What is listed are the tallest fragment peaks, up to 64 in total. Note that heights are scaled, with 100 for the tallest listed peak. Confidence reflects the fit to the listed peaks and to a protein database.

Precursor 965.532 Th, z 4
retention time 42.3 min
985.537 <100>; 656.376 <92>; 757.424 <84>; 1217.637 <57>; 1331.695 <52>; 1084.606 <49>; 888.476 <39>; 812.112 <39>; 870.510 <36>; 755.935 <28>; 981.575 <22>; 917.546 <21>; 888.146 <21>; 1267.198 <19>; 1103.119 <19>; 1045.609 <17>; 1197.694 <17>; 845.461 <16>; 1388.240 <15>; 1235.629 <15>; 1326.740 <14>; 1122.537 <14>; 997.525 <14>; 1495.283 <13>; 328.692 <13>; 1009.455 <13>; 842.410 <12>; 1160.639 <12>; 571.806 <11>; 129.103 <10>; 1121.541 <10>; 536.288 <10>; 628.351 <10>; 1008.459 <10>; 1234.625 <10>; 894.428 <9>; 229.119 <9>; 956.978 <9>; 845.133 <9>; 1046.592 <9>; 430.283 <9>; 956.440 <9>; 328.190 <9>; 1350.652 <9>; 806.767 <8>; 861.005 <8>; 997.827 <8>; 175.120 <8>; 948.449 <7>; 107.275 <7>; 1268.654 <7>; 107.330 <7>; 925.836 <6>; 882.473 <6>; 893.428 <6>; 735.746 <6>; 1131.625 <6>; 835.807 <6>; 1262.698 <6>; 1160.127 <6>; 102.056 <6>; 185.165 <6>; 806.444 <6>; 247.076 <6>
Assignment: MRDKVEQALAIVRPLLQQDGGDVELVDITPEGVVR [99%]
Modifications: none
Molecular formula: C167H284N48O54S
Theoretical neutral mass: 3858.0673 Da
Share of listed intensity explained: 78%
Cleavages seen: 21 of 34
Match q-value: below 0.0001
Protein: NifU family protein (DVU_2553, Q728Q0)
Order not fixed by the main ion series: M1-L9, V12-R13, P14-L15, P30-E31, G32-V34
Ion assignments:
mz,ion
102.056,imm E
175.120,y1
229.119,internal VE
328.190,internal LVD
328.692,y6++
430.283,y4
536.288,b9++
571.806,b10++
628.351,b11++
656.376,y6
735.746,b19+++
755.935,b13++
757.424,y7
812.112,b22+++
845.133,b23+++
845.461,b23+++ isotope
861.005,b15++
870.510,y8
888.146,b24+++
888.476,b24+++ isotope
917.546,b16++
925.836,b25+++
981.575,b17++
985.537,y9
1045.609,b18++
1084.606,y10
1103.119,b19++
1131.625,b20++
1160.127,b21++
1197.694,y11
1217.637,b22++
1267.198,b23++
1326.740,y12
1331.695,b24++
1388.240,b25++
1495.283,b27++

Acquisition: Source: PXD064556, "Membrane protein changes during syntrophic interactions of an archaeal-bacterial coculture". Species listed for the study: Nitratidesulfovibrio vulgaris str. Hildenborough and Methanococcus maripaludis S2. Recorded for this sample: material: whole cells; medium: CCMA medium, anaerobic, 37 °C; time: stationary phase. Proteins were digested with trypsin. Instrument: Orbitrap Exploris 480, HCD.